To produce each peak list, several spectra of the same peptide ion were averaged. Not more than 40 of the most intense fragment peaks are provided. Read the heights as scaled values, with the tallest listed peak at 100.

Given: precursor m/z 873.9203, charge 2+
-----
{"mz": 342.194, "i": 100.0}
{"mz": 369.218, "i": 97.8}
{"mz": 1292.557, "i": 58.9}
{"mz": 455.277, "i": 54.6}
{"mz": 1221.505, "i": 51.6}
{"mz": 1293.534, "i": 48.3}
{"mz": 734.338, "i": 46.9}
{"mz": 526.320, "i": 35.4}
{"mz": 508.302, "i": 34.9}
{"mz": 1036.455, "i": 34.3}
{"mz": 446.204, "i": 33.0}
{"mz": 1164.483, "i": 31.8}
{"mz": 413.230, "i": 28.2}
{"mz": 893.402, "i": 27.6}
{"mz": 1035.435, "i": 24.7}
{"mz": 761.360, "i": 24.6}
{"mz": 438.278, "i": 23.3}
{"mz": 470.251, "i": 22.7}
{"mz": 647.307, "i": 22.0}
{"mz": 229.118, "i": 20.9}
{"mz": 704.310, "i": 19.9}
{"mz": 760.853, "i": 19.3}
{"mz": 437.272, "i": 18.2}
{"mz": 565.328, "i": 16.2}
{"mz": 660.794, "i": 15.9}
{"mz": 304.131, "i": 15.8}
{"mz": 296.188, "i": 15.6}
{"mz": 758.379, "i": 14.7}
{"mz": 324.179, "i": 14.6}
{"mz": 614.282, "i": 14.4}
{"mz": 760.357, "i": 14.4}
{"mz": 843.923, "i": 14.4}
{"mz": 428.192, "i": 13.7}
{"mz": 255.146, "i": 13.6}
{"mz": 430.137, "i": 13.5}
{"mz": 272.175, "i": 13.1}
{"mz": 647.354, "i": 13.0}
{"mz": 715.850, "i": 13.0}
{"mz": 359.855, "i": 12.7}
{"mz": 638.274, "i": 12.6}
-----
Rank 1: EVLLAGEDWSYDPPR [99%]
Molecular formula: C79H115N19O26
Calculated monoisotopic mass: 1745.8261 Da
Bonds covered: 10 of 14
Residues whose order the peaks leave open: E1-V2, D8-W9, Y11-D12, P14-R15
What each peak is: 342.194: b3+, 369.218: y3+, 1292.557: y11+, 455.277: b4+, 1221.505: y10+, 734.338: y6+, 526.320: b5+, 508.302: b5-H2O+, 1164.483: y9+, 1035.435: y8+, 647.307: y5+, 229.118: b2+, 437.272: b4-H2O+, 565.328: b6-H2O+, 324.179: b3-H2O+, 255.146: y2-NH3+, 272.175: y2+, 638.274: y11-NH3++

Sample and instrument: Sampled organism(s): Zea mays. The fragments were produced by CID.